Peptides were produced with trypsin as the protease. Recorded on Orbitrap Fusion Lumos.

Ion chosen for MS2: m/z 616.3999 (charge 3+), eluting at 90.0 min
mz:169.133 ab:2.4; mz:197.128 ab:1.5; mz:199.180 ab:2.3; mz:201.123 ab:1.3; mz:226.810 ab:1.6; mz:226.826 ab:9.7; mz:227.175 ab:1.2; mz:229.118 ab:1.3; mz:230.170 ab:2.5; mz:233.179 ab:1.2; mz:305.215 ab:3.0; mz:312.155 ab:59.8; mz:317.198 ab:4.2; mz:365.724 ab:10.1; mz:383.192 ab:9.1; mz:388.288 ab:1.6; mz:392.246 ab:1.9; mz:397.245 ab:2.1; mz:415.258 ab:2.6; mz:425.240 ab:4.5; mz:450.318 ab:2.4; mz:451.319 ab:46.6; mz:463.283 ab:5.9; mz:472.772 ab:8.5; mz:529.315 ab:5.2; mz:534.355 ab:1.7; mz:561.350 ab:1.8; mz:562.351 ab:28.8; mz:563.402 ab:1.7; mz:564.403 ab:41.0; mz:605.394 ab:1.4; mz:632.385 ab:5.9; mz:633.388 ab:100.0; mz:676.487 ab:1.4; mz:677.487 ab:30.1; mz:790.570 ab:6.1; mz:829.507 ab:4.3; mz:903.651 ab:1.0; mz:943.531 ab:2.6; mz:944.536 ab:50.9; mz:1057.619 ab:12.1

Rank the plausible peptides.
[TMTpro]-SAVAPVDLILLK[TMTpro] (confidence 99%)

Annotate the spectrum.
451.319 y_1, 564.403 y_2, 677.487 y_3, 790.570 y_4, 903.651 y_5, 392.246 b_1, 463.283 b_2, 562.351 b_3, 633.388 b_4, 829.507 b_6, 944.536 b_7, 1057.619 b_8, 534.355 a_3, 605.394 a_4, 169.133 internal-PV-CO, 197.128 internal-PV, 199.180 internal-LI-CO, 201.123 internal-DL-CO, 227.175 internal-LI, 229.118 internal-DL, 312.155 internal-PVD, 383.192 internal-APVD, 425.240 internal-PVDL, 305.215 intact tag

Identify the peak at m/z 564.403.
The ion at m/z 564.403 is y_2, corresponding to the last 2 residues (LK), charge 1+.

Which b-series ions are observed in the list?
b1, b2, b3, b4, b6, b7 and b8.

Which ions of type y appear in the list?
y1, y2, y3, y4 and y5.

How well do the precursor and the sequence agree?
m/z (calc) = 616.4002; error = -0.5 ppm.